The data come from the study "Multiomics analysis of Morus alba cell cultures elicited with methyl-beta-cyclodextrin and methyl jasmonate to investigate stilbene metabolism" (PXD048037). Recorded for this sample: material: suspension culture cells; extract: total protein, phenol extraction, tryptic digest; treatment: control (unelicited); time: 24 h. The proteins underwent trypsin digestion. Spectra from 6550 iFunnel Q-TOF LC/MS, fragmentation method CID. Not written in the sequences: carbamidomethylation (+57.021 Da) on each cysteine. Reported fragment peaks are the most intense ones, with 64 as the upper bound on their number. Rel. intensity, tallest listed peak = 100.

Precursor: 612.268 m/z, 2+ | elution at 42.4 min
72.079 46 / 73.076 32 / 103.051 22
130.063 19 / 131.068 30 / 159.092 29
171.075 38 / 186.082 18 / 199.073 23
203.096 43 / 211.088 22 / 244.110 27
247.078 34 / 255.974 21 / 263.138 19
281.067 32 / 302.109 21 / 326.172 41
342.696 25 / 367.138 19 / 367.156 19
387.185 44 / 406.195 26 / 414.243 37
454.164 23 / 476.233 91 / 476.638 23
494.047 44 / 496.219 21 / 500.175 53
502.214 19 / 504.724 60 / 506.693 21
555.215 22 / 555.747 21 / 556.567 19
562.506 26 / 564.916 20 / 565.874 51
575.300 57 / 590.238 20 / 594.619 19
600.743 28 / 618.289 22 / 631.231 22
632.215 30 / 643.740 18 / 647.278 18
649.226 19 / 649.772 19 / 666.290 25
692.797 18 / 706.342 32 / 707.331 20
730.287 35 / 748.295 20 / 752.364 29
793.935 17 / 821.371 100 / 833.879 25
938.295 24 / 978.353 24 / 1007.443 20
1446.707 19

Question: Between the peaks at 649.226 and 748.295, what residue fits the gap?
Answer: It works out to 99.069, which fits valine (V) (residue mass 99.068).

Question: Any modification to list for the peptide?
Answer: No, there is none to report.

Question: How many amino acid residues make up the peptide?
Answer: 10 amino acid residues.

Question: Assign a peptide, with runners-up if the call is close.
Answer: ESWDMVAEEK
P(correct): 99%

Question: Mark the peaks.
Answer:
72.08 → Imm-V
159.09 → Imm-W
199.07 → b2-H2O
387.19 → y3-H2O
476.23 → y4
500.18 → b4-H2O
575.30 → y5
649.23 → b5
706.34 → y6
730.29 → b6-H2O
748.30 → b6
821.37 → y7
1007.44 → y8

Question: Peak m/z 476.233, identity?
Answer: m/z 476.233, ion y4, the last 4 residues (AEEK), charge 1+.

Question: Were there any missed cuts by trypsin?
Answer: No missed cleavages.

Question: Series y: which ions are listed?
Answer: y4, y5, y6, y7 and y8.